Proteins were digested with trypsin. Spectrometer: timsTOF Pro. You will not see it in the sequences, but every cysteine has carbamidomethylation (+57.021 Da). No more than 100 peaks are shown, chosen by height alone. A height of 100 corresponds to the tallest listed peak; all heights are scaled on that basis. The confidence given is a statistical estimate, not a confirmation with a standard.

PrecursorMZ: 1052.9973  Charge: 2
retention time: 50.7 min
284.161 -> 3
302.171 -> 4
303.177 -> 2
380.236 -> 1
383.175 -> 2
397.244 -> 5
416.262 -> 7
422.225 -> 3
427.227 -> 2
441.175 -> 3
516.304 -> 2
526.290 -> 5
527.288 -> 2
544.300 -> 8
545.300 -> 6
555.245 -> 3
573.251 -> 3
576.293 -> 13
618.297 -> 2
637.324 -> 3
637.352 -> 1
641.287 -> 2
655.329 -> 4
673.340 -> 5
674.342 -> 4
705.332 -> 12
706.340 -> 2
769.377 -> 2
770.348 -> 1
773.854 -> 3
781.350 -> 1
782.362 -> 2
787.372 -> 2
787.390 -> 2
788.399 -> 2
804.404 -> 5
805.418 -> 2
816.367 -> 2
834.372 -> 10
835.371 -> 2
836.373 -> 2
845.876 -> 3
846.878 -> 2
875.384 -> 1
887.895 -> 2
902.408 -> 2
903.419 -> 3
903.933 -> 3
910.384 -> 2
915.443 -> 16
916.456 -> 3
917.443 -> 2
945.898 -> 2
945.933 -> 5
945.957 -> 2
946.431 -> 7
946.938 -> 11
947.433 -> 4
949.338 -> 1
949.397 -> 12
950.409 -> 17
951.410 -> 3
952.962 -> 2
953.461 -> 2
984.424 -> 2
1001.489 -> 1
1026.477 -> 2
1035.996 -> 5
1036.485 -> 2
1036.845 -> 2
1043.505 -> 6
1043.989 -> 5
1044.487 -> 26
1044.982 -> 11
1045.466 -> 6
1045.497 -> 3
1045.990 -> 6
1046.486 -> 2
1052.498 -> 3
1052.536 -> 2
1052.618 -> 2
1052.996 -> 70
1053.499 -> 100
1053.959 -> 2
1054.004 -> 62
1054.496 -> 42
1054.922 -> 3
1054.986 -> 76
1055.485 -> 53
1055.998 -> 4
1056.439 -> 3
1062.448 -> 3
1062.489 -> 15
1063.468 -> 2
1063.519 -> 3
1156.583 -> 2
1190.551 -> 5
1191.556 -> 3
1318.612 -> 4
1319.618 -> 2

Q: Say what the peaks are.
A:
416.262 → y3 +LQR
576.293 → y4 +C
705.332 → y5 +E
834.372 → y6 +E
949.397 → y7 +D
1062.489 → y8 +L
1190.551 → y9 +Q
1318.612 → y10 +Q
781.350 → y12(2+) +EN
845.876 → y13(2+) +E
902.408 → y14(2+) +I
945.933 → y15(2+) +S
302.171 → b3 +TLS
544.300 → b5 +IE
673.340 → b6 +E
787.390 → b7 +N
915.443 → b8 +Q
1043.505 → b9 +Q
1156.583 → b10 +L
816.367 → y6-H2O
1045.466 → y8-NH3
284.161 → b3-H2O
397.244 → b4-H2O
526.290 → b5-H2O
655.329 → b6-H2O
769.377 → b7-H2O
770.348 → b7-NH3
1026.477 → b9-NH3
516.304 → a5
1043.989 → parent-H2O(2+)
1044.487 → parent-NH3(2+)
1052.996 → parent(2+)
303.177 → b3 13C
527.288 → b5-H2O 13C
545.300 → b5 13C
674.342 → b6 13C
706.340 → y5 13C
788.399 → b7 13C
835.371 → y6 13C
836.373 → y6 13C2
946.431 → y15(2+) 13C
946.938 → y15(2+) 13C2
947.433 → y15(2+) 13C3
1044.982 → parent-NH3(2+) 13C
1053.499 → parent(2+) 13C
1054.004 → parent(2+) 13C2
1054.496 → parent(2+) 13C3
1191.556 → y9 13C
1319.618 → y10 13C

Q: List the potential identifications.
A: TLSIEENQQLDEECLQR [99%]

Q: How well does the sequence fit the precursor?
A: The theoretical value, m/z 1052.9944, yields a relative error of +2.7 ppm.

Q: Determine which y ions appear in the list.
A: y3, y4, y5, y6, y7, y8, y9, y10, y12, y13, y14 and y15.